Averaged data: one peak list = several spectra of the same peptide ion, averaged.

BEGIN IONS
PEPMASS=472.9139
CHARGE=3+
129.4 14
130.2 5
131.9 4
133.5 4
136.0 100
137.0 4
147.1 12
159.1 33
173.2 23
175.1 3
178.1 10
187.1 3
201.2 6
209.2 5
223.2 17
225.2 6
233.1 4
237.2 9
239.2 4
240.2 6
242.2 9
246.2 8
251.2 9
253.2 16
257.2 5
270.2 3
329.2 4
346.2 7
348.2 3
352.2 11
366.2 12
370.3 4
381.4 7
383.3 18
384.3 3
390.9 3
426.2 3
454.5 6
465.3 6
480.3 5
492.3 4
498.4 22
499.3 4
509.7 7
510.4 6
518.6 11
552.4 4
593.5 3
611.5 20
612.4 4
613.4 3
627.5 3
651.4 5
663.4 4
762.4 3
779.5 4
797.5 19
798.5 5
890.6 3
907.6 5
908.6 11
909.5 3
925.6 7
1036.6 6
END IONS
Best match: YSLQQWIDHVK
Confidence: 0.99
Modifications: none
Formula: C66H97N17O18
Monoisotopic mass: 1415.7197 Da
Backbone bonds with an ion: 9 of 10
Residues whose order the peaks leave open: Y1-S2
Matched peaks: 147.1 -> y1, 246.2 -> y2, 383.3 -> y3, 498.4 -> y4, 611.5 -> y5, 797.5 -> y6, 925.6 -> y7, 352.2 -> y8^3, 251.2 -> b2, 492.3 -> b4, 366.2 -> y3-NH3, 480.3 -> y4-H2O, 779.5 -> y6-H2O, 908.6 -> y7-NH3, 1036.6 -> y8-NH3, 233.1 -> b2-H2O, 223.2 -> a2, 136.0 -> Imm-Y, 159.1 -> Imm-W, 384.3 -> y3 isotope, 499.3 -> y4 isotope, 612.4 -> y5 isotope, 798.5 -> y6 isotope, 909.5 -> y7-NH3 isotope

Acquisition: Species of origin: Zea mays. Tandem mass spectra were obtained by HCD. Fragment tolerance: 0.5 m/z.